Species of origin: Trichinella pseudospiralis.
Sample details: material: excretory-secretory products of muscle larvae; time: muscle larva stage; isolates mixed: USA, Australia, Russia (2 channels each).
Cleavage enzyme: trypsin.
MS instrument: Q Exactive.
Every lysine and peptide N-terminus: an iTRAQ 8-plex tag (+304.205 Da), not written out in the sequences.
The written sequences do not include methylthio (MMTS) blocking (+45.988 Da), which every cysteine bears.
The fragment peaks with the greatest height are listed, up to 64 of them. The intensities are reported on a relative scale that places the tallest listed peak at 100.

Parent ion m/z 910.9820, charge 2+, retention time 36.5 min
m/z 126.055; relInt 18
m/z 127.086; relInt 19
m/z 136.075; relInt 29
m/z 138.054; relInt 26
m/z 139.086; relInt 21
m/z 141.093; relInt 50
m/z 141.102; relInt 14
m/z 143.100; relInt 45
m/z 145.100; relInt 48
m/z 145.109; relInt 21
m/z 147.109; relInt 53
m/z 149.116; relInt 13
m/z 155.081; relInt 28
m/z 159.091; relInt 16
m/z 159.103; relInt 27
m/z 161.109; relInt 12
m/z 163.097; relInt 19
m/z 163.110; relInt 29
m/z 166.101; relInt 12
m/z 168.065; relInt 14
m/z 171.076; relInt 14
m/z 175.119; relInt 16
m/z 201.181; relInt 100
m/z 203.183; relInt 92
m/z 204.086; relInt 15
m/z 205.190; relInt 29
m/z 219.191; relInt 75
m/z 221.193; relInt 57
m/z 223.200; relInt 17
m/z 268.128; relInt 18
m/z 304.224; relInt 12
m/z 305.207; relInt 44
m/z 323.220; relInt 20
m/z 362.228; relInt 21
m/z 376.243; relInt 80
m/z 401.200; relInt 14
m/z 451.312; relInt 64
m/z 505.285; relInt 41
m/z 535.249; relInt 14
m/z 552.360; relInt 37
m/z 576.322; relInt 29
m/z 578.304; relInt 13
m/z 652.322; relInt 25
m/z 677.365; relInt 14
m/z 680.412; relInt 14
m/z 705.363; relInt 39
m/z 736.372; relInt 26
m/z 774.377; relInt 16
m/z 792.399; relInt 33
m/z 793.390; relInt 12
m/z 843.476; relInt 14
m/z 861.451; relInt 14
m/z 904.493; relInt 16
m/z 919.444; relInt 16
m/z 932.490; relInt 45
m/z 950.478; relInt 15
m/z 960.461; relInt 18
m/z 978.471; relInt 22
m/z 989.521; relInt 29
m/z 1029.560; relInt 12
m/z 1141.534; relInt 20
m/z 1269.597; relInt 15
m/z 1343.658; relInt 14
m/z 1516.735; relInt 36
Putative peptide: AEAESWYQTK 0.99
Modifications: only the fixed ones
Elemental formula: C68[13C]14H125N19[15N]2O25
Calculated monoisotopic mass: 1819.9566 Da
Precursor mass error: -3.9 ppm
Cleavages seen: 9 of 9
Observed mass: 1819.949 Da
Peak assignments: 451.312 is y1, 552.360 is y2, 680.412 is y3, 843.476 is y4, 1029.560 is y5, 376.243 is b1, 505.285 is b2, 576.322 is b3, 705.363 is b4, 792.399 is b5, 978.471 is b6, 1141.534 is b7, 1269.597 is b8, 774.377 is b5-H2O, 960.461 is b6-H2O, 677.365 is a4, 950.478 is a6, 136.075 is immonium Y, 159.091 is immonium W, 305.207 is cleaved tag